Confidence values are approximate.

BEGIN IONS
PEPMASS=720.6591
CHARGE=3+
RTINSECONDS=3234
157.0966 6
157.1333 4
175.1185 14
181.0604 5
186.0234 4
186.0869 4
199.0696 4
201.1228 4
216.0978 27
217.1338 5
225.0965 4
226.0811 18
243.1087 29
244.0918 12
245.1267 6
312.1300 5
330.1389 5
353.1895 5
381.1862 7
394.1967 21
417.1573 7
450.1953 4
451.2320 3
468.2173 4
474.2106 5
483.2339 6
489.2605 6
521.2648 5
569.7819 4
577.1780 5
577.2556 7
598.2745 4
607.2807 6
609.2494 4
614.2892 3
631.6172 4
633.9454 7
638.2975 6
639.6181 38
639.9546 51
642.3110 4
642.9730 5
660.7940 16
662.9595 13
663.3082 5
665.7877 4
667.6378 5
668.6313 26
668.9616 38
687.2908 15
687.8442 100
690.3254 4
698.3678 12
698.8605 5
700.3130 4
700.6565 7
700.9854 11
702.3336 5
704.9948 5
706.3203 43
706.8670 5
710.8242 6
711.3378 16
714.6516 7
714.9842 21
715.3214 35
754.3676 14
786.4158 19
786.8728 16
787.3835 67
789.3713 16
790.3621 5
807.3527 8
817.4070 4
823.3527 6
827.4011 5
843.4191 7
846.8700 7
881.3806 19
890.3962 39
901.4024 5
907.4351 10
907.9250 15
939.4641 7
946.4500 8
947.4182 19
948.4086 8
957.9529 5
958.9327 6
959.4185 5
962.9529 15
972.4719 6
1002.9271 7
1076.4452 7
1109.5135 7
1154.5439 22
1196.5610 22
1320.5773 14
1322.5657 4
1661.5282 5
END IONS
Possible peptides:
#1 [+43.0058]-LSHSDEKPFEC[+57.0215]PIC[+57.0215]NQR (very high)
Elemental formula: C89H138N28O31S2 | Calculated mass: 2158.9524 Da | Intensity explained: 39% | Protein match: Vascular endothelial zinc finger 1 (VEZF1, Q14119) | Precursor neutral mass: 2158.955 Da | Order not fixed by the main ion series: E6-K7, P8-F9, C14-Q16
Fragment ions:
- b1, 157.0966
- y1, 175.1185
- internal SHS, 312.1300
- a3, 353.1895
- b3, 381.1862
- y6^2, 394.1967
- b4, 468.2173
- y7^2, 474.2106
- y4, 577.2556
- b10-18^2, 598.2745
- b10^2, 607.2807
- y15^3, 639.6181
- y15^3 M+1, 639.9546
- y10^2, 660.7940
- b11^2, 687.2908
- y5, 690.3254
- parent-18^3, 714.6516
- parent-17^3, 714.9842
- parent-17^3 M+1, 715.3214
- y6, 787.3835
- y12^2, 789.3713
- b7-17, 823.3527
- y13^2, 846.8700
- y14-18^2, 881.3806
- y14^2, 890.3962
- y7, 947.4182
- y15^2, 958.9327
- y8, 1076.4452
- y10, 1320.5773

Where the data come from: Organism: Homo sapiens. Sample details: strain: U2OS; extract: His10-SUMO-2 conjugate purification (denaturing). Protease: trypsin. Method used for fragmentation: HCD.